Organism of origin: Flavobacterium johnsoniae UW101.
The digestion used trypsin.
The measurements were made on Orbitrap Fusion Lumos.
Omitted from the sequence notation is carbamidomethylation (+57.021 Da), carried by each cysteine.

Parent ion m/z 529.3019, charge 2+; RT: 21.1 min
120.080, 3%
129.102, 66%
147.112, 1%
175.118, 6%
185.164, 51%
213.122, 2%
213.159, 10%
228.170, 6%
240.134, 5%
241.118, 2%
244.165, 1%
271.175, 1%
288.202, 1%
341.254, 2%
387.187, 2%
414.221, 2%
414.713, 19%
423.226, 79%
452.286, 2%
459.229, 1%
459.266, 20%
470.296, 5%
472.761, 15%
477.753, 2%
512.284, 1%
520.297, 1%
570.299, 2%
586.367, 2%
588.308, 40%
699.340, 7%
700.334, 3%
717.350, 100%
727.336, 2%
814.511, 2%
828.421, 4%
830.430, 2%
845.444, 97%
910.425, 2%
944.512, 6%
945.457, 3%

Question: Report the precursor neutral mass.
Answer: The value is 1056.589 Da, the product of (m/z − 1.00728) and 2.

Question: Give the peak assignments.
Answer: y1 +R = 175.118, y2 +L = 288.202, y4 +GN = 459.266, y5 +E = 588.308, y6 +E = 717.350, y7 +K = 845.444, y7++ = 423.226, y8 +V = 944.512, y8++ = 472.761, b2 +LV = 213.159, b3 +K = 341.254, b4 +E = 470.296, y2-NH3 = 271.175, y5-H2O = 570.299, y6-H2O = 699.340, y7-NH3 = 828.421, y7-H2O++ = 414.221, y7-NH3++ = 414.713, b4-H2O = 452.286, a2 = 185.164, parent-H2O++ = 520.297, internal VK = 228.170, internal KEE = 387.187

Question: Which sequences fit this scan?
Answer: LVKEEGNLR (almost certain, 99%)

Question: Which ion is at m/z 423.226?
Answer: At m/z 423.226: y7++, corresponding to the last 7 residues (KEEGNLR), charge 2+.

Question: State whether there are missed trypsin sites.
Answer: 1, C-terminal to K3.

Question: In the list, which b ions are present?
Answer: b2, b3 and b4.

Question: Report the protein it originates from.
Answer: Hydrogenase expression/formation protein HypD (Fjoh_3912, A5FCZ4), residues 249 to 257.